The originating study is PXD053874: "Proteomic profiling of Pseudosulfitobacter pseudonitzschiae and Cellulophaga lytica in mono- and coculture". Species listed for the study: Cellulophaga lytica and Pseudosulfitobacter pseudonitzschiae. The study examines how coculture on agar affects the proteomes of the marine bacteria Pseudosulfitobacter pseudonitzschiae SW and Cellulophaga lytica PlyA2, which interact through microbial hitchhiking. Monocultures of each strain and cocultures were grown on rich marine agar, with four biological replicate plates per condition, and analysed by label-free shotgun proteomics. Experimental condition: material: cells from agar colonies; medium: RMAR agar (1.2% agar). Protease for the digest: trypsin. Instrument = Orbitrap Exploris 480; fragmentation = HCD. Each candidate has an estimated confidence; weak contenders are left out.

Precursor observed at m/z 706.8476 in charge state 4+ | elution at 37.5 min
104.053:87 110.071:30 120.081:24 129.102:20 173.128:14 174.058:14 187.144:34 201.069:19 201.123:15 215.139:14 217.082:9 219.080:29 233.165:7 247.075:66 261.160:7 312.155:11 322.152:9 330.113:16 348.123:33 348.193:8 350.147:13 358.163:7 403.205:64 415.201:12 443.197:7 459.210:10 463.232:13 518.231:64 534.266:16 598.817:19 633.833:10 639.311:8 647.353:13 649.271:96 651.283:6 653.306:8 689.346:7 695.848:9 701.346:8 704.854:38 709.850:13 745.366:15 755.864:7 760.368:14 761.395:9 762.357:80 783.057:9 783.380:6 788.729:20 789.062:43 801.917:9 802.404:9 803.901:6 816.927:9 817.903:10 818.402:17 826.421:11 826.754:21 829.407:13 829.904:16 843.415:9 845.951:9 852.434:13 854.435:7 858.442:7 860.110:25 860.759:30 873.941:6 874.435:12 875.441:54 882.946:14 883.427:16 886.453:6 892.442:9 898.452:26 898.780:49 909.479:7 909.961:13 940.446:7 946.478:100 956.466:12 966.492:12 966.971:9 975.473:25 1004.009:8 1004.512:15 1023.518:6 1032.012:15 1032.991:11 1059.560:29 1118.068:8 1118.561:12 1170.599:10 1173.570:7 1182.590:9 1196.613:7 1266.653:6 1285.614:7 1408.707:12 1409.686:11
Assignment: MDTIEDLNKENIPDHLAIIMDGNGR, 99%
Monoisotopic mass: 2823.3531 Da
Explained intensity: 70%
Bond coverage: 17 of 24
Measured neutral mass: 2823.361 Da
Ions assigned: 104.053 immonium M, 110.071 immonium H, 187.144 TI-CO internal, 215.139 TI internal, 217.082 DT internal, 219.080 a2, 247.075 b2, 330.113 b3-H2O, 348.123 b3, 350.147 PDH internal, 358.163 IED internal, 403.205 y4, 443.197 b4-H2O, 459.210 DTIE internal, 463.232 IPDH internal, 518.231 y5, 534.266 PDHLA internal, 598.817 y11^2, 647.353 PDHLAI internal, 649.271 y6, 695.848 y13-H2O^2, 704.854 y13^2, 761.395 y14^2, 762.357 y7, 788.729 y21^3, 789.062 y21^3+i, 826.421 y22^3, 826.754 y22^3+i, 860.110 y23^3, 873.941 y16-H2O^2, 874.435 y16-NH3^2, 875.441 y8, 882.946 y16^2, 898.452 y24^3, 898.780 y24^3+i, 946.478 y9, 966.971 b17-NH3^2, 975.473 b17^2, 1004.009 y18^2, 1004.512 y18^2+i, 1032.012 b18^2, 1059.560 y10, 1118.068 y20^2, 1118.561 y20^2+i, 1173.570 y21-H2O^2, 1182.590 y21^2, 1196.613 y11, 1408.707 y13